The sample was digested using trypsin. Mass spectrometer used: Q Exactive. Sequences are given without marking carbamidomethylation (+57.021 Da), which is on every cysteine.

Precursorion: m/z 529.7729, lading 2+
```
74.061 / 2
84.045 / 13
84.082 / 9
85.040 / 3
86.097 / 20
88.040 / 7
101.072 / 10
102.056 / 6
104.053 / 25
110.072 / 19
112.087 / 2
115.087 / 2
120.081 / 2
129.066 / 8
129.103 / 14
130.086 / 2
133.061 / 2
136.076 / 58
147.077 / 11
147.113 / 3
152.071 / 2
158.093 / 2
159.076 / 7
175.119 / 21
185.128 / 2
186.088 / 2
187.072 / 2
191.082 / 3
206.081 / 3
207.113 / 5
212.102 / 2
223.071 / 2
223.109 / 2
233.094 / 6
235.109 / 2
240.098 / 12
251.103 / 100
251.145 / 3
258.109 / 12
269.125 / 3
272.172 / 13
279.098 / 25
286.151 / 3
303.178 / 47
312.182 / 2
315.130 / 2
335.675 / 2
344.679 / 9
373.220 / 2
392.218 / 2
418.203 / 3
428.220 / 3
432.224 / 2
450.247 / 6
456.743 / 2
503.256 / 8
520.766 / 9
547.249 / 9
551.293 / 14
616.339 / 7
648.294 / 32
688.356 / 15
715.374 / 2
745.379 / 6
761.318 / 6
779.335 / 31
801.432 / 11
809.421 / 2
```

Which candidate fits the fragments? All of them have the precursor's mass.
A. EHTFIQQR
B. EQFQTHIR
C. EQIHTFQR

C; EQIHTFQR.

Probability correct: 99%
Fragment annotation:
- immonium T, 74.061
- immonium E-H2O, 84.045
- immonium L/I, 86.097
- immonium Q, 101.072
- a1, 102.056
- immonium H, 110.072
- immonium R-NH3, 112.087
- immonium F, 120.081
- y1-NH3, 158.093
- y1, 175.119
- b2-H2O, 240.098
- b2, 258.109
- y2-NH3, 286.151
- y2, 303.178
- y5-H2O++, 335.675
- y5++, 344.679
- y6-H2O++, 392.218
- y3, 450.247
- y7-NH3++, 456.743
- parent-H2O++, 520.766
- y4, 551.293
- y5, 688.356
- y6, 801.432
Likely interfering peptide: DYMTEDQR, 2+, precursor 529.22. Ions: b2 279.098, y3 418.203, y4 547.249, y5 648.294, y6 779.335